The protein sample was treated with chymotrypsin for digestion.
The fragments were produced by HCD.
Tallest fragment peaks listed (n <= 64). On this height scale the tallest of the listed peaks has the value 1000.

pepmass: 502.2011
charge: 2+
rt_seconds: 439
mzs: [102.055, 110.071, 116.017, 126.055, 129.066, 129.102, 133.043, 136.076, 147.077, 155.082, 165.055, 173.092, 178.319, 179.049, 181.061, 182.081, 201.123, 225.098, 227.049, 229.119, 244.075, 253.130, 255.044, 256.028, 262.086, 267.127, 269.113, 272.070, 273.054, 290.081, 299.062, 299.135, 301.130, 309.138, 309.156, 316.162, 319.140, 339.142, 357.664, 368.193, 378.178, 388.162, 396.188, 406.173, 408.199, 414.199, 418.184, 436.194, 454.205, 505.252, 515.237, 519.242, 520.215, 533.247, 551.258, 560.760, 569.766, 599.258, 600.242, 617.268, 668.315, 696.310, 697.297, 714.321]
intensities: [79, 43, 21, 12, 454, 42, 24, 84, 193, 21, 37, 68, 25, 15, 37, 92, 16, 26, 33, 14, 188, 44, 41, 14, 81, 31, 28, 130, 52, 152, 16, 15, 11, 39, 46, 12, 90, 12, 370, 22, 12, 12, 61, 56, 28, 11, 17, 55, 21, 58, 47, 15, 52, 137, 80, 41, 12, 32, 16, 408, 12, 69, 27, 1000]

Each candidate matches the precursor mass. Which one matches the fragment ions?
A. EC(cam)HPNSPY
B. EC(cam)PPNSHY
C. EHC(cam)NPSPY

Final answer: B, EC(cam)PPNSHY. The b and y ion matches total 4 for A, 9 for B and 1 for C.

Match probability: 99%
Marked peaks:
| m/z | ion |
|---|---|
| 714.32 | y6 |
| 617.27 | y5 |
| 357.66 | y6^2 |
| 290.08 | b2 |
| 533.25 | internal-PPNSH |
| 272.07 | b2-H2O |
| 182.08 | y1 |
| 319.14 | y2 |
| 136.08 | imm. Y |
| 262.09 | a2 |
| 102.06 | a1 |
| 696.31 | y6-H2O |
| 396.19 | internal-PPNS |
| 406.17 | y3 |
| 436.19 | internal-PNSH |
| 520.22 | y4 |
| 309.16 | internal-PPN |
| 110.07 | imm. H |
| 309.14 | y5^2 |
| 599.26 | y5-H2O |
| 697.30 | y6-NH3 |
| 225.10 | internal-SH |
| 133.04 | imm. C(cam) |
| 600.24 | y5-NH3 |
| 299.14 | internal-PNS |
| 339.14 | internal-NSH |
| 388.16 | y3-H2O |
| 301.13 | y2-H2O |